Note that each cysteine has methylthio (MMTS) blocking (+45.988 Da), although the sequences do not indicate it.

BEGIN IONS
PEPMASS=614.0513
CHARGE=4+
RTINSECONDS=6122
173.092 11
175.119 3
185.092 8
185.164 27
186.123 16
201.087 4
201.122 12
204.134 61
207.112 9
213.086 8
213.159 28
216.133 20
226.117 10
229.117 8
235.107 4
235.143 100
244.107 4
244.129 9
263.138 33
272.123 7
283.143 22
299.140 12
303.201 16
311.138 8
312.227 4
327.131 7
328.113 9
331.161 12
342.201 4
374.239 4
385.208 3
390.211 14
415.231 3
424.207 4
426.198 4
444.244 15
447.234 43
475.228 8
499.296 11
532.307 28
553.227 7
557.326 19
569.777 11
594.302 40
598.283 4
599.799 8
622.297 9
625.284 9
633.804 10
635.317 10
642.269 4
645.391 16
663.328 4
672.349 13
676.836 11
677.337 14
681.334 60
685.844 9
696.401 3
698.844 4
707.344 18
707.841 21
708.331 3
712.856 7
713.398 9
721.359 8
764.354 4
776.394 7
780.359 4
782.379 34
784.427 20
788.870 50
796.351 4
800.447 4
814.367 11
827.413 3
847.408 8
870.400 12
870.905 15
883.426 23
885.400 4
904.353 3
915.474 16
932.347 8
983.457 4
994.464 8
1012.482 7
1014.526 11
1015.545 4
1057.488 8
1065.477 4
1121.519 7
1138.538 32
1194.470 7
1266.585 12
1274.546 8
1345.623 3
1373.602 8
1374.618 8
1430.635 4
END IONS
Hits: {"SKDLIDKPDDAATAETTSFGWGK": 0.99}
Elemental formula: C107H165N27O39
Mass error: +0.1 ppm
Bond coverage: 17 of 22
Protein: Processing of GAS1 and ALP protein 2 (PGA2, P53903)
Protein's organism: Saccharomyces cerevisiae
Stretches of unproven order: S1-K2, P8-A11, G22-K23
Annotation: y(2)-H2O at 186.123 | y(2) at 204.134 | b(2) at 216.133 | int(AAT-H2O) at 226.117 | int(AAT) at 244.129 | int(PDD) at 328.113 | b(3) at 331.161 | int(DLI) at 342.201 | y(3) at 390.211 | b(4) at 444.244 | y(4) at 447.234 | b(5) at 557.326 | y(5) at 594.302 | b(11)++ at 599.799 | b(12)++ at 635.317 | y(6)-H2O at 663.328 | b(6) at 672.349 | b(13)-H2O++ at 676.836 | b(13)-H2O++ 13C at 677.337 | y(6) at 681.334 | b(13)++ at 685.844 | b(14)++ at 721.359 | y(7) at 782.379 | b(7) at 800.447 | y(8) at 883.426 | y(9)-H2O at 994.464

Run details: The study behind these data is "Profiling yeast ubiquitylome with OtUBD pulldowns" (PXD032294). Material from Saccharomyces cerevisiae was analysed. Sample details: material: whole cell lysate, affinity pulldown eluate; medium: YPD; time: mid-exponential phase. Protease used: trypsin. Data acquired on Q Exactive.